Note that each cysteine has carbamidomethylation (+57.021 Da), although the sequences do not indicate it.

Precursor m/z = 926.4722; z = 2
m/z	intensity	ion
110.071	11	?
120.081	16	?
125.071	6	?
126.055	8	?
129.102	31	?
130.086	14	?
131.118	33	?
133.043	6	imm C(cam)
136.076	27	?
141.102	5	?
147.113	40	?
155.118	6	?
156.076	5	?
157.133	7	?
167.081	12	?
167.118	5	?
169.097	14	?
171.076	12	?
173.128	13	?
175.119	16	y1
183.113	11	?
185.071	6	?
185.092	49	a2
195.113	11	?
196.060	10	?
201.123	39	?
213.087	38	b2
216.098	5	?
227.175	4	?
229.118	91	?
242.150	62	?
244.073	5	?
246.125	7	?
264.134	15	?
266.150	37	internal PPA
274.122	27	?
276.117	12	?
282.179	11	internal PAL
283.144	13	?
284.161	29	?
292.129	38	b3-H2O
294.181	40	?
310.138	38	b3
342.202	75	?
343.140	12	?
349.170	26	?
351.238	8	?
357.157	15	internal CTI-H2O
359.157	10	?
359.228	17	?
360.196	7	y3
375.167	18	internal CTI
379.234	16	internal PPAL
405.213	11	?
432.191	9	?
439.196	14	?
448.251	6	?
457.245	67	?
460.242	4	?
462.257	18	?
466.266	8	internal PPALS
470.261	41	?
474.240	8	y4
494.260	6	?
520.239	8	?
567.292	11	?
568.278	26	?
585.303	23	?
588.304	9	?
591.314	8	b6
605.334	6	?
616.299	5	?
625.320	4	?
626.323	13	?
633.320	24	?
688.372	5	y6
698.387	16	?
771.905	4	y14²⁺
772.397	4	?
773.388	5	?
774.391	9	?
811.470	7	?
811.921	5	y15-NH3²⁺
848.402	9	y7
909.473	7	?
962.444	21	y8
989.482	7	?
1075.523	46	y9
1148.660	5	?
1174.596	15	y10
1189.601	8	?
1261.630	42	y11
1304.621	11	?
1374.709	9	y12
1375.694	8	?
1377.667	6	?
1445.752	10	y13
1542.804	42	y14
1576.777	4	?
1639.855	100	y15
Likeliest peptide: DPPPALSVINCTINGQR
Certainty: firm, 99%
PTMs: only the fixed ones | Mass error: -0.6 ppm | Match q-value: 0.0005 | Precursor neutral mass: 1850.930 Da

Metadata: The study covers Spodoptera frugiperda and Trichoplusia ni. Sample details: strain: Sf21; material: cells; extract: tryptic peptides, high pH reversed-phase prefractionated; method: MaxQuant Andromeda peak list, HCD FTMS. Digested with trypsin. Fragments with a clear isotope pattern were recalculated as singly charged ions.